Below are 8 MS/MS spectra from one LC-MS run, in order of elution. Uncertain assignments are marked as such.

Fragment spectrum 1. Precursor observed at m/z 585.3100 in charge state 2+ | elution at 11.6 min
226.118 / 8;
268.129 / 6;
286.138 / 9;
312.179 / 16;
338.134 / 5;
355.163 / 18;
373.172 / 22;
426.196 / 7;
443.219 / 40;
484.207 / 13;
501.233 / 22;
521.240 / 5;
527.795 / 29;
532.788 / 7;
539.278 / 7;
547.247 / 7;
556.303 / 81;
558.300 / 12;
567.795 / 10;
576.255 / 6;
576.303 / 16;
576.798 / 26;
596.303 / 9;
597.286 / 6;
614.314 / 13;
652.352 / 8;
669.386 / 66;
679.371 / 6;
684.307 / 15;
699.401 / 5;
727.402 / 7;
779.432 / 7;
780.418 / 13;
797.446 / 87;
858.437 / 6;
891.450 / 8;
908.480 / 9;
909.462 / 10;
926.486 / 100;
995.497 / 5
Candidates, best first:
1. DKEQILMHR, probability 99%
Fragment annotation: [(226.118, "b2-H2O"), (312.179, "y2"), (355.163, "b3-H2O"), (373.172, "b3"), (426.196, "y3-NH3"), (443.219, "y3"), (484.207, "b4-NH3"), (501.233, "b4"), (527.795, "y8^2+"), (539.278, "y4-NH3"), (556.303, "y4"), (576.303, "precursor-H2O^2+"), (576.798, "precursor-NH3^2+"), (596.303, "b5-H2O"), (597.286, "b5-NH3"), (614.314, "b5"), (669.386, "y5"), (699.401, "a6"), (727.402, "b6"), (780.418, "y6-NH3"), (797.446, "y6"), (858.437, "b7"), (908.480, "y7-H2O"), (909.462, "y7-NH3"), (926.486, "y7"), (995.497, "b8")]

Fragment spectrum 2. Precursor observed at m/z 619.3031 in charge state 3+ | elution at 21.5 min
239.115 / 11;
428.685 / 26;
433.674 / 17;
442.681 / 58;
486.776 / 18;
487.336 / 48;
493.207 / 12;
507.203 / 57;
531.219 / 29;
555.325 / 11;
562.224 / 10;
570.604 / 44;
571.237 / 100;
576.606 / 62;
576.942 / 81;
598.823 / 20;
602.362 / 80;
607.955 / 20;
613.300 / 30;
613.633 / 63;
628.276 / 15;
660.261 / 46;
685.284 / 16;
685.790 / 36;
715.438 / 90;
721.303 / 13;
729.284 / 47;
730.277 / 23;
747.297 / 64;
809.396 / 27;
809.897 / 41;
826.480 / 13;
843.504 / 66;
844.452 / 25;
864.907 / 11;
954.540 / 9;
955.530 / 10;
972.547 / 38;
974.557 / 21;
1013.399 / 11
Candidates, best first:
1. QQYEE(-h2o)SHEQIDALRK, probability 45%
2. QQYE(-h2o)ESHEQIDALRK, probability 25%
3. something unlisted, probability 30%
Fragment annotation for the first candidate: [(239.115, "b2-H2O"), (433.674, "b7-H2O^2+"), (442.681, "b7^2+"), (486.776, "y8^2+"), (487.336, "y4"), (507.203, "b8^2+"), (531.219, "b4-H2O"), (562.224, "b9-H2O^2+"), (571.237, "b9^2+"), (598.823, "y10^2+"), (602.362, "y5"), (613.300, "precursor-H2O^3+"), (613.633, "precursor-NH3^3+"), (660.261, "b5"), (685.284, "b11^2+"), (715.438, "y6"), (729.284, "b6-H2O"), (730.277, "b6-NH3"), (747.297, "b6"), (826.480, "y7-NH3"), (843.504, "y7"), (954.540, "y8-H2O"), (955.530, "y8-NH3"), (972.547, "y8"), (1013.399, "b8")]

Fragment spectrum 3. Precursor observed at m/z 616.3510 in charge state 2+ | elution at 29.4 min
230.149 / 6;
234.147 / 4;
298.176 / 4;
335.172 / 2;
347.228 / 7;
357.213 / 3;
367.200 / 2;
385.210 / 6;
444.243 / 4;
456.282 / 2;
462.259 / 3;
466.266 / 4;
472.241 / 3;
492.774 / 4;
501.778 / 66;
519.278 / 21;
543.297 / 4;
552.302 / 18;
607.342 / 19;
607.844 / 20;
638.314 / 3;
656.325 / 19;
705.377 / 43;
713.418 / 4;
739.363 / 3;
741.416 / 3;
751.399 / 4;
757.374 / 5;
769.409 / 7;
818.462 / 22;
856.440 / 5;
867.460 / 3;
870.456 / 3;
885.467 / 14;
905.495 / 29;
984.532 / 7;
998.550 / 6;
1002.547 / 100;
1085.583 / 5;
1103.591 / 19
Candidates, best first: unidentified

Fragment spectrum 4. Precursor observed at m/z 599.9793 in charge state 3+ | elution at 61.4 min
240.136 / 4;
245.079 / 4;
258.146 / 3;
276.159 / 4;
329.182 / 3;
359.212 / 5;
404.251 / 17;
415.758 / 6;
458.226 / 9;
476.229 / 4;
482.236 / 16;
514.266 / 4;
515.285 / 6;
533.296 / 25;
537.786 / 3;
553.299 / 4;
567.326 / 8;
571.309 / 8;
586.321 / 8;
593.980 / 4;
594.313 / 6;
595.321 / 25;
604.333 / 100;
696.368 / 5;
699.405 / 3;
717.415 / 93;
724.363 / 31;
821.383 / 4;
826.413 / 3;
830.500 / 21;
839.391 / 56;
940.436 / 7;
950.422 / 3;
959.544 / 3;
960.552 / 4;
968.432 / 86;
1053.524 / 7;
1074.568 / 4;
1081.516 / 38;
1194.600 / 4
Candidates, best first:
1. EVD(-h2o)RLEDELLAEKEK, probability 35%
2. E(-h2o)VDRLEDELLAEKEK, probability 30%
3. EVDRLE(-h2o)DELLAEKEK, probability 25%
4. something unlisted, probability 10%
Fragment annotation for the first candidate: [(245.079, "int ED"), (258.146, "y2-H2O"), (276.159, "y2"), (329.182, "int AEK"), (359.212, "y6^2+"), (404.251, "y3"), (415.758, "y7^2+"), (458.226, "int AEKE"), (482.236, "b4"), (514.266, "int RLED"), (515.285, "y4-H2O"), (533.296, "y4"), (537.786, "y9^2+"), (567.326, "a5"), (586.321, "y5-H2O"), (593.980, "precursor-H2O^3+"), (594.313, "precursor-H2O^3+ isotope"), (595.321, "b5"), (604.333, "y5"), (696.368, "a6"), (699.405, "y6-H2O"), (717.415, "y6"), (724.363, "b6"), (821.383, "b7-H2O"), (826.413, "b14^2+"), (830.500, "y7"), (839.391, "b7"), (940.436, "a8"), (950.422, "b8-H2O"), (959.544, "y8"), (960.552, "y8 isotope"), (968.432, "b8"), (1053.524, "a9"), (1074.568, "y9"), (1081.516, "b9"), (1194.600, "b10")]

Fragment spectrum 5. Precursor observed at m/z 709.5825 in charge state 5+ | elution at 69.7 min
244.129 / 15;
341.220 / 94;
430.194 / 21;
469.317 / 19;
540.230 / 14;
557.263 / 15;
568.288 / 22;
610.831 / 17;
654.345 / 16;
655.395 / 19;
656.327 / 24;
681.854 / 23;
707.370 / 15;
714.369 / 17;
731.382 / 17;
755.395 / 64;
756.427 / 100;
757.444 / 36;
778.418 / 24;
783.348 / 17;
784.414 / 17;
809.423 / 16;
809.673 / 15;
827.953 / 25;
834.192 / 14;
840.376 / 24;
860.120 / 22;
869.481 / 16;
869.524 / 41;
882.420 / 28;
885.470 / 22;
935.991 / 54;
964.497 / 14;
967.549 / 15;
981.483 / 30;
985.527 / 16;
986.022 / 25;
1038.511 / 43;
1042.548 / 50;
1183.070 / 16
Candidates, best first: no peptide assigned

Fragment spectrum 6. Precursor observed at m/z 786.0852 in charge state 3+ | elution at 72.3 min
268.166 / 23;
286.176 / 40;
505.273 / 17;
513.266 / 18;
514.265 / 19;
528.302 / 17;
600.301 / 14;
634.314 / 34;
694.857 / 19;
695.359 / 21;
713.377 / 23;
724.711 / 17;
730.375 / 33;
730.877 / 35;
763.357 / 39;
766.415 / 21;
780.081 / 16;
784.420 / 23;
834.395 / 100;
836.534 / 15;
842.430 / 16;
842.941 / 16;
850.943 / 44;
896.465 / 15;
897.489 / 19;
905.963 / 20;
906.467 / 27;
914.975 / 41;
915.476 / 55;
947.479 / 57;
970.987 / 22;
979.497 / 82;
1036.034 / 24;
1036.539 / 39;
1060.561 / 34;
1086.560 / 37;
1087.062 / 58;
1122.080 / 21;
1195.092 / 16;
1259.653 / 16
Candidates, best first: not identified

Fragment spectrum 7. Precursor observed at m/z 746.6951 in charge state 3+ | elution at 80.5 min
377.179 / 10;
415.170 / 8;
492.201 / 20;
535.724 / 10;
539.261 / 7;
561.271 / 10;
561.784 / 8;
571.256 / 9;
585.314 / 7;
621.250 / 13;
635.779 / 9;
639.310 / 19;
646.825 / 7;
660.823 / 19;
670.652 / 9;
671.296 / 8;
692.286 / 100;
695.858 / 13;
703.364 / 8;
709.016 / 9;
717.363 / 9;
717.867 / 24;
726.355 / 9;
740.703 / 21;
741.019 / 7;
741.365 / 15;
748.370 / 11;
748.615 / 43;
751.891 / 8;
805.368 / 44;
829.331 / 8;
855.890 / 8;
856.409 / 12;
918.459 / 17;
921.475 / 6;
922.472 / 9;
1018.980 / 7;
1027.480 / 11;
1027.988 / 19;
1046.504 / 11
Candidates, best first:
1. IATLEQQLAEAQLIAEDSDR + an aluminium ion in place of three protons (+23.958 Da) (site open), probability 90%
Fragment annotation: [(377.179, "y3"), (492.201, "y4"), (621.250, "y5"), (635.779, "y11^2+"), (671.296, "y12^2+"), (692.286, "y6"), (740.703, "precursor-H2O^3+"), (741.019, "precursor-NH3^3+"), (805.368, "y7"), (855.890, "y15^2+"), (918.459, "y8"), (1018.980, "y18-NH3^2+"), (1027.480, "y18^2+"), (1027.988, "y18^2+ isotope"), (1046.504, "y9")]

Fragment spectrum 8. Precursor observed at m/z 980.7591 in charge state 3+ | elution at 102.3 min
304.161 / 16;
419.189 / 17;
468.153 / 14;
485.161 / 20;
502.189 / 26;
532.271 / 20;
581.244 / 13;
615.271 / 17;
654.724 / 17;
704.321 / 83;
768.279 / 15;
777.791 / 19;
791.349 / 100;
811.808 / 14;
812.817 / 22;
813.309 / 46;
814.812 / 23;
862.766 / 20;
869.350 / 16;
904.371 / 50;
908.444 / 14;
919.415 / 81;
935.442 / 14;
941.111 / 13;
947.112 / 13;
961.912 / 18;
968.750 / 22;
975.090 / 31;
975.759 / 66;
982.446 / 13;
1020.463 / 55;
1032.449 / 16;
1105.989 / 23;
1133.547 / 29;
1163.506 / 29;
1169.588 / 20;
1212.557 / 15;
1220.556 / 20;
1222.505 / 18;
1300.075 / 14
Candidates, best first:
1. DNNGTIDFTEFM(ox)LAIALTQSGDLDER plus a calcium ion in place of two protons (+37.947 Da), site not determined, probability 40%
2. something unlisted, probability 60%
Fragment annotation: [(304.161, "y2"), (419.189, "y3"), (485.161, "b5-NH3"), (502.189, "b5"), (532.271, "y4"), (615.271, "b6"), (704.321, "y6"), (791.349, "y7"), (919.415, "y8"), (975.090, "precursor-NH3^3+"), (1020.463, "y9"), (1032.449, "y18^2+"), (1105.989, "y19^2+"), (1133.547, "y10"), (1163.506, "y20^2+")]

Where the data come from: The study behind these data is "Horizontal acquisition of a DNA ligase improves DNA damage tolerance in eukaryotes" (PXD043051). Taxon: Adineta vaga. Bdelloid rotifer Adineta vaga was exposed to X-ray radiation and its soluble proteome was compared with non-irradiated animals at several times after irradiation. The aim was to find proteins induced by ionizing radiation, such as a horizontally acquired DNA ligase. Sample conditions: material: whole animal soluble protein extract. Enzyme used for proteolysis: trypsin. The data come from timsTOF Pro.